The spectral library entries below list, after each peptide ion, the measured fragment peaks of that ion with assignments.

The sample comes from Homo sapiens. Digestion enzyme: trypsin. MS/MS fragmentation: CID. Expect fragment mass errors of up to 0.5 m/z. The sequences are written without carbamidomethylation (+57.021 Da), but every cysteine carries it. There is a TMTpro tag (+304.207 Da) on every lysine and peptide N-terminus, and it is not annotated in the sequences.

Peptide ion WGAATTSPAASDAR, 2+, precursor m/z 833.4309
246.25	29	y2
305.26	7	?
463.48	27	a1
491.41	44	b1
548.41	16	b2
590.85	8	?
591.57	6	a3
619.51	30	b3
662.63	7	a4
687.56	27	y7
688.60	5	y7 M+1
690.56	30	b4
693.93	5	?
729.08	5	?
747.58	5	?
769.60	7	?
773.55	5	b5-H2O
774.53	22	y8
775.60	7	y8 M+1
784.53	14	?
789.53	5	?
791.68	23	b5
801.40	10	?
802.45	15	?
803.89	6	?
804.84	7	?
806.18	7	?
809.48	7	?
811.59	14	?
812.34	11	?
815.67	10	?
818.63	6	?
819.28	5	?
824.68	28	precursor-H2O^2
874.66	10	b6-H2O
875.62	21	y9
892.63	12	b6
961.73	18	b7-H2O
976.63	26	y10
977.51	5	y10 M+1
979.71	25	b7
1047.72	40	y11
1048.58	5	y11 M+1
1118.83	17	y12
1147.89	10	b9
1175.83	95	y13
1176.79	20	y13 M+1
1218.90	12	b10
1361.96	9	?
1403.06	5	?
1421.05	100	b12
1422.21	7	b12 M+1
1433.97	7	?
1437.07	13	?
1488.23	5	?
1492.10	8	?
1505.07	21	?
1506.07	38	?
1507.01	19	?
1508.09	18	?
1509.10	26	?
1510.08	39	?
1511.08	37	?
1512.09	24	?
Est. probability: 99%

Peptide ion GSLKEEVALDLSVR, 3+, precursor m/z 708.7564
451.42	6	?
474.52	50	y4
475.52	6	y4 M+1
497.81	10	b4^2
562.42	13	b3
564.58	3	?
572.50	3	y5-NH3
573.45	3	?
589.52	3	y5
627.06	15	b6^2
632.35	3	?
649.33	3	?
662.71	4	?
676.68	18	b7^2
677.57	4	?
684.59	5	y6-H2O
687.66	8	?
691.17	4	?
693.24	5	?
696.12	6	?
697.08	3	?
698.60	3	?
699.84	6	?
702.85	4	?
712.12	3	b8^2
763.60	3	?
768.60	3	b9^2
773.67	7	y7
781.51	3	?
782.24	4	y11^2
788.83	3	?
825.45	6	?
826.21	76	b10^2
826.89	14	?
838.77	3	y12^2
863.12	3	?
863.79	3	?
872.81	6	y8
882.46	9	y13^2
883.24	4	?
910.65	5	?
917.30	7	?
926.24	3	b12^2
947.15	8	?
948.23	14	?
966.83	9	b13-H2O^2 or a4
967.77	3	?
969.93	3	?
973.85	7	?
975.12	5	?
976.05	6	?
976.98	6	?
982.57	73	?
983.41	45	?
984.54	68	?
985.45	100	?
986.28	9	?
996.97	5	?
997.94	5	?
998.98	6	?
999.86	4	?
1001.77	9	y9
1130.89	3	y10
1491.19	3	?
Est. probability: 99%

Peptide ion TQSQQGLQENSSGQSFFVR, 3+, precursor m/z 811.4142
421.38	87	y3
422.38	20	y3 M+1
451.38	20	?
467.90	80	?
505.50	23	?
524.47	51	?
534.42	27	b2
568.50	44	y4
632.54	23	?
636.45	36	?
653.17	59	b9^2
655.51	63	y5
656.43	23	y5 M+1
710.02	28	b10^2
744.68	25	b11-H2O^2
749.56	61	b4
753.66	83	b11^2
776.85	21	?
779.12	21	?
780.05	46	?
790.32	43	?
791.16	21	?
793.82	38	?
795.91	26	?
800.01	74	?
803.33	43	?
840.59	39	y7
841.53	20	y7 M+1
842.73	22	y15^2
874.63	41	?
877.56	43	b5
878.60	20	b5 M+1
881.06	21	?
889.88	54	b14^2
924.68	21	?
927.52	28	y8
933.23	67	b15^2
934.36	23	?
987.68	24	?
989.22	39	?
990.60	20	?
991.72	27	?
997.57	39	b16-H2O^2 or y9-NH3
998.26	78	?
1006.79	26	b16^2
1014.58	29	?
1047.69	57	b7
1048.69	28	b7 M+1
1080.39	32	b17^2
1081.25	23	?
1118.67	32	?
1121.35	37	?
1129.85	100	b18^2
1130.68	38	?
1247.77	29	?
1361.85	21	?
1461.93	35	?
1462.95	54	?
1464.02	21	?
1465.01	23	?
1465.94	36	?
1466.99	38	?
1467.97	43	?
1468.97	43	?
Est. probability: 99%

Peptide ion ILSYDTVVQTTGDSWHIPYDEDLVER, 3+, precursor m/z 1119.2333
418.32	10	b1
516.43	16	y4
531.53	7	b2
539.97	5	?
631.47	5	y5
760.51	15	y6
761.51	10	?
830.31	5	?
896.58	11	b5
897.57	7	b5 M+1
997.66	6	b6
1014.43	6	?
1040.53	9	?
1041.38	20	?
1046.37	14	?
1054.93	80	b16^2
1055.75	59	?
1066.82	6	?
1073.51	5	?
1075.58	5	?
1078.62	6	?
1079.69	7	?
1082.19	8	?
1089.85	7	?
1091.90	5	?
1095.79	5	?
1096.81	15	b7
1097.70	20	?
1098.44	10	?
1102.45	9	b17-H2O^2
1103.48	6	?
1135.67	100	y9
1136.67	96	?
1137.63	38	?
1174.64	5	?
1195.77	17	b8
1196.80	14	b8 M+1
1197.91	6	?
1230.73	8	y21^2 or y10-H2O
1231.77	10	y10-NH3
1248.74	15	y10
1249.72	20	?
1250.72	6	?
1299.54	21	?
1300.30	5	?
1323.90	9	b9
1324.94	8	b9 M+1
1325.91	5	?
1385.86	8	y11
1386.83	11	?
1387.81	6	?
1421.16	7	?
1421.98	14	?
1470.66	9	?
1527.97	6	?
1592.27	10	?
1593.13	7	?
1599.08	8	?
1600.18	6	?
1601.54	17	?
1602.39	8	?
1698.06	7	b13
1699.10	7	b13 M+1
1700.12	6	?
Est. probability: 99%